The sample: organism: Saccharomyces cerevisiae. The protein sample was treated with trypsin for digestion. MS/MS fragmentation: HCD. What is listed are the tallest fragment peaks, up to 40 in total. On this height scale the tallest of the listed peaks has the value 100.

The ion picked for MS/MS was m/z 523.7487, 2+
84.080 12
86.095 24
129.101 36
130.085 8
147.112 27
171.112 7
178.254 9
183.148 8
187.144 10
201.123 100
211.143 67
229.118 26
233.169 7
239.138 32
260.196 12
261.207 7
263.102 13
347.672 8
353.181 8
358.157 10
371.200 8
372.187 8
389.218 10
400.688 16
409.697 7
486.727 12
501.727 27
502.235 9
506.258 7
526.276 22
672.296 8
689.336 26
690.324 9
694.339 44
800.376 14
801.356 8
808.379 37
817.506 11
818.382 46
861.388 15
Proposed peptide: DIEYHQNK (confidence 0.99)
Molecular formula: C45H67N13O16 | Monoisotopic mass: 1045.4829 Da | Precursor mass error: -0.0 ppm | Bonds covered: 5 of 7 | Precursor neutral mass: 1045.483 Da | Cleavage: one end was not made by the enzyme
Peak identities: 201.123 a2, 818.382 y6, 129.101 y1-H2O, 147.112 y1, 689.336 y5, 229.118 b2, 86.095 imm. L/I, 526.276 y4, 400.688 y6-H2O++, 800.376 y6-H2O, 84.080 imm. K-NH3, 358.157 b3, 389.218 y3, 372.187 y3-NH3, 130.085 y1-NH3, 801.356 y6-NH3, 409.697 y6++